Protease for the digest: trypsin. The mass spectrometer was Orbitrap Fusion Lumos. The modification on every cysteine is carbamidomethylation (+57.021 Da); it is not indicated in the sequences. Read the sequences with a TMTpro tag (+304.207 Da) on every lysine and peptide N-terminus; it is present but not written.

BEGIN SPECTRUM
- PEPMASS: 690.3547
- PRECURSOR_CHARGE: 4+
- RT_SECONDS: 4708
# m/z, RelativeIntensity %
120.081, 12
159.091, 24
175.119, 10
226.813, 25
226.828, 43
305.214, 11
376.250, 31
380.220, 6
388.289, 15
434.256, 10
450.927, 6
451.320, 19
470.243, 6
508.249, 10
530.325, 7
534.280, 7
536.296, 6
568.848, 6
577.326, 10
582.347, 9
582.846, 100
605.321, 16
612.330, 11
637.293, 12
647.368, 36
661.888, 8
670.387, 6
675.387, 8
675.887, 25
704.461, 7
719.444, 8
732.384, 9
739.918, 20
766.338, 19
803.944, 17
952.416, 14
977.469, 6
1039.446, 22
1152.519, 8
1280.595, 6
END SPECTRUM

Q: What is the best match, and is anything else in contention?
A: APGSDKWQQISWEEAFDR
Probability correct: 0.99
Other candidates: none close

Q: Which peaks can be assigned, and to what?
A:
120.081	immonium F
159.091	immonium W
175.119	y1+
305.214	intact tag
376.250	b1+
508.249	y4+
530.325	b3+
582.846	b6++
637.293	y5+
675.887	b7++
732.384	b5+
739.918	b8++
766.338	y6+
803.944	b9++
952.416	y7+
1039.446	y8+
1280.595	y10+

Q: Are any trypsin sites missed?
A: n = 1; after K6.